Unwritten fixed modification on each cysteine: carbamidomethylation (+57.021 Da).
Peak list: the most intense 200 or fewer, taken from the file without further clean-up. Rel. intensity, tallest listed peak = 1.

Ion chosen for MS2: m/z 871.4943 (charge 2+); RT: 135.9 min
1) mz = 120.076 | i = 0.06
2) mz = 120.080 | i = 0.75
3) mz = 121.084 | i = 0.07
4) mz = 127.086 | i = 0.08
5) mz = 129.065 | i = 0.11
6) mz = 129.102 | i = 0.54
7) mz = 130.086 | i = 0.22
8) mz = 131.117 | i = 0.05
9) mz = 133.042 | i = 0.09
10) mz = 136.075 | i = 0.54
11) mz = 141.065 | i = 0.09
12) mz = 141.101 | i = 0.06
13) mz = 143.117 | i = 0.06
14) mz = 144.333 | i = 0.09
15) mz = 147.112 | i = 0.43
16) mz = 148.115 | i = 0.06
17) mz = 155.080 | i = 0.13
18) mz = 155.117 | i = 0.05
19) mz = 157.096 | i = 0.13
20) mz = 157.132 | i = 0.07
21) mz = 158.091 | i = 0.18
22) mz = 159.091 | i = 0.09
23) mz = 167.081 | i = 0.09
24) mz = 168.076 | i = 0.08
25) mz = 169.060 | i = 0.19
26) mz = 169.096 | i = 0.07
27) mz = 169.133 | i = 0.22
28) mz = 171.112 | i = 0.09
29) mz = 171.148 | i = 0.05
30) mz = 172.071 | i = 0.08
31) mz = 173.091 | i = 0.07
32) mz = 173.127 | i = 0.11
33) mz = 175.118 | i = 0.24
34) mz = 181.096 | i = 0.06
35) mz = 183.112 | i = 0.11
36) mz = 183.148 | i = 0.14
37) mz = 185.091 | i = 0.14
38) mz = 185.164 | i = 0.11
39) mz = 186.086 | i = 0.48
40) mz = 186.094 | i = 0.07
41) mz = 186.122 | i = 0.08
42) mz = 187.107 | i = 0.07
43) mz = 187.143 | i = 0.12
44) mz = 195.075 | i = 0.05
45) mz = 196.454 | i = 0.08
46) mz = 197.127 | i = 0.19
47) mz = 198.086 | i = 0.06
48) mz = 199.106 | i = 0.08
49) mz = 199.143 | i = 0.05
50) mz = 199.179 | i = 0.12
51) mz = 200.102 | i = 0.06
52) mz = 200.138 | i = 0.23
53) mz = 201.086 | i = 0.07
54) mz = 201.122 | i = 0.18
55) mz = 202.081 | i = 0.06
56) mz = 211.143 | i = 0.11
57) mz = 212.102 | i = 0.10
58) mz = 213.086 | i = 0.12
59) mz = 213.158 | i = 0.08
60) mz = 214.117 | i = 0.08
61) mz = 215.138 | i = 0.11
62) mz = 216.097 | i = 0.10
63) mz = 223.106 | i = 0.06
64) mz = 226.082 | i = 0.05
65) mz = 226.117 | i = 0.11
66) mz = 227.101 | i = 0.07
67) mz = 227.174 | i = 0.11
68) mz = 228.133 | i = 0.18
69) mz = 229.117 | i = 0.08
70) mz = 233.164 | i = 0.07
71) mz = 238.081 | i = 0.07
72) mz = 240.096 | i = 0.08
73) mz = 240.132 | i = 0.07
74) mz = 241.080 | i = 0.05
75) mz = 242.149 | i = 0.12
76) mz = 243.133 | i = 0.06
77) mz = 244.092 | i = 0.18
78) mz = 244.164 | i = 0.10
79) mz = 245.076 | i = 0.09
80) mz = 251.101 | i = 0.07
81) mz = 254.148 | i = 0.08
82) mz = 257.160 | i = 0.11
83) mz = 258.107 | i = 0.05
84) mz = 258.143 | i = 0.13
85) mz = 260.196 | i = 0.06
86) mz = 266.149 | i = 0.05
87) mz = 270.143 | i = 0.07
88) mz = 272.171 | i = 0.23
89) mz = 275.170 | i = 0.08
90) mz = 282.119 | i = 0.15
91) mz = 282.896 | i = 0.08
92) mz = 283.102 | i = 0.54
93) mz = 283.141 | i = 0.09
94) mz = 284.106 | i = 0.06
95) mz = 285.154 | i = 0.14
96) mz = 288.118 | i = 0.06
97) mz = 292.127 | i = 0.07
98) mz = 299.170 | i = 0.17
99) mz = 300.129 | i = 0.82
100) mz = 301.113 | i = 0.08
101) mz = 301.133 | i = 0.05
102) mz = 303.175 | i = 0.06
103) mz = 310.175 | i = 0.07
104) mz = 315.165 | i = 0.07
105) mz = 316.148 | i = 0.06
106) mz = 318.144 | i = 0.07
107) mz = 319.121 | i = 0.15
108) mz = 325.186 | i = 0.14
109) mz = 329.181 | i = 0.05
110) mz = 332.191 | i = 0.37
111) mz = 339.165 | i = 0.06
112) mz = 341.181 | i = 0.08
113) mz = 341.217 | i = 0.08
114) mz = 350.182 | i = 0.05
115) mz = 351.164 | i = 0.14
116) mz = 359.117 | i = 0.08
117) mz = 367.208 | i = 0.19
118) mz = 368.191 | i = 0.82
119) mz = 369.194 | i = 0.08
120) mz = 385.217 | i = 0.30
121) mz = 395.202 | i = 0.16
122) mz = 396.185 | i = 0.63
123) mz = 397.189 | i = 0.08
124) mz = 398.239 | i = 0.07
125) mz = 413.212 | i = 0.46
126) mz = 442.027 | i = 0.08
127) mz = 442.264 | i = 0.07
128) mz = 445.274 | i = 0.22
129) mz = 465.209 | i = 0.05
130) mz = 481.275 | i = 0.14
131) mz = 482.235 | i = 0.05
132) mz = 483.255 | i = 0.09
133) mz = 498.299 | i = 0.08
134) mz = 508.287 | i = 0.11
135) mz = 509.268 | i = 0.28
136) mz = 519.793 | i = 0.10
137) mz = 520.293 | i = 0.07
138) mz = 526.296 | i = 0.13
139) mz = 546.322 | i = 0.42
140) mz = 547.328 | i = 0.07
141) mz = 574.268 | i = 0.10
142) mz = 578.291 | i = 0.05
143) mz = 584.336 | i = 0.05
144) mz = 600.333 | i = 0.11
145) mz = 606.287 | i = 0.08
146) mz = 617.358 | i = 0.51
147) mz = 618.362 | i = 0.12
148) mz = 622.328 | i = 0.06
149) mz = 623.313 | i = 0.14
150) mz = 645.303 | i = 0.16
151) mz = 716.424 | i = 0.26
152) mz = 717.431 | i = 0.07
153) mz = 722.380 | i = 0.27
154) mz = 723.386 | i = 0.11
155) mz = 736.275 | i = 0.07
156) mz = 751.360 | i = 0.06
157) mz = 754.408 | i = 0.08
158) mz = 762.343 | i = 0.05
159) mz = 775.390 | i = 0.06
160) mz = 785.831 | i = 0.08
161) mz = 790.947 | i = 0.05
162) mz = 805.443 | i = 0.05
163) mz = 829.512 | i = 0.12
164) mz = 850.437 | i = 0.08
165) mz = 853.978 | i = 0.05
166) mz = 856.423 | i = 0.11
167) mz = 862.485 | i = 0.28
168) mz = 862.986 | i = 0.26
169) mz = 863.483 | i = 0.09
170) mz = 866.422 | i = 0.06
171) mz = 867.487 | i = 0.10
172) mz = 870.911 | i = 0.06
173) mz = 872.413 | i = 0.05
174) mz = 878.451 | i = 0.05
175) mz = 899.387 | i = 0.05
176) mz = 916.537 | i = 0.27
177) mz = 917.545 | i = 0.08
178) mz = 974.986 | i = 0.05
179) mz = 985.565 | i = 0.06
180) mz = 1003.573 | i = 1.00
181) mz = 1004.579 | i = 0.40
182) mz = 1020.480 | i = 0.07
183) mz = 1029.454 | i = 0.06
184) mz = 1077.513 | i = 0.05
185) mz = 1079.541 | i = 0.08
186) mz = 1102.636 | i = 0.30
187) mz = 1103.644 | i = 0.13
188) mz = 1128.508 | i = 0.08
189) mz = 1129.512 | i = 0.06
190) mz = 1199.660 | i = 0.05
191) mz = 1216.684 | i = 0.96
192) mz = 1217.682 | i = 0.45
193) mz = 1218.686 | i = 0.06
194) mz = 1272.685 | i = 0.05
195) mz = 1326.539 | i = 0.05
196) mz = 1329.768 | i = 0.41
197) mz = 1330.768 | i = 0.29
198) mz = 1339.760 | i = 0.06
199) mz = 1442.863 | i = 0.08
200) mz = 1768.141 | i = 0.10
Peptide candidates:
#1 QGNIINVSSLVATIGQK (prob. 0.99)
Mods: none
Elemental formula: C75H132N22O25
Precursor error: +0.4 ppm
Bond coverage: 15 of 16
Taxon: Sparus aurata
Stretches of unproven order: Q1-G2
Peak annotations: 147.112: y1 +K | 275.170: y2 +Q | 332.191: y3 +G | 445.274: y4 +I | 546.322: y5 +T | 617.358: y6 +A | 716.424: y7 +V | 829.512: y8 +L | 916.537: y9 +S | 1003.573: y10 +S | 1102.636: y11 +V | 1216.684: y12 +N | 1329.768: y13 +I | 186.086: b2 +QG | 300.129: b3 +N | 413.212: b4 +I | 526.296: b5 +I | 129.102: y1-H2O | 130.086: y1-NH3 | 257.160: y2-H2O | 258.143: y2-NH3 | 315.165: y3-NH3 | 600.333: y6-NH3 | 985.565: y10-H2O | 1199.660: y12-NH3 | 168.076: b2-H2O | 169.060: b2-NH3 | 282.119: b3-H2O | 283.102: b3-NH3 | 395.202: b4-H2O | 396.185: b4-NH3 | 508.287: b5-H2O | 509.268: b5-NH3 | 622.328: b6-H2O | 623.313: b6-NH3 | 722.380: b7-NH3 | 158.091: a2 | 385.217: a4 | 498.299: a5 | 862.485: precursor-H2O^2+ | 143.117: internal-VA-CO | 155.080: internal-AT-H2O | 169.096: internal-VS-H2O | 171.112: internal-VA | 172.071: internal-GN | 173.091: internal-AT | 173.127: internal-SL-CO | 183.112: internal-SL-H2O | 185.164: internal-LV-CO | 186.122: internal-NV-CO | 187.107: internal-VS | 187.143: internal-TI-CO | 197.127: internal-TI-H2O | 199.179: internal-II-CO | 200.138: internal-NI-CO | 201.122: internal-SL | 213.158: internal-LV | 214.117: internal-NV | 215.138: internal-TI | 227.174: internal-II | 228.133: internal-NI | 285.154: internal-GNI | 299.170: internal-IGQ | 341.217: internal-NII | 398.239: internal-GNII | 148.115: y1 13C | 284.106: b3-NH3 13C | 301.133: b3 13C | 397.189: b4-NH3 13C | 547.328: y5 13C | 618.362: y6 13C | 717.431: y7 13C | 723.386: b7-NH3 13C | 862.986: precursor-H2O^2+ 13C | 863.483: precursor-H2O^2+ 13C2 | 917.545: y9 13C | 1004.579: y10 13C | 1103.644: y11 13C | 1217.682: y12 13C | 1218.686: y12 13C2 | 1330.768: y13 13C

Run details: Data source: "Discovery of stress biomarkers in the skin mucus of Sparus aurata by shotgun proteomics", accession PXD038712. organism=Sparus aurata. Digestion protease: trypsin. What were the spectra measured on? Q Exactive.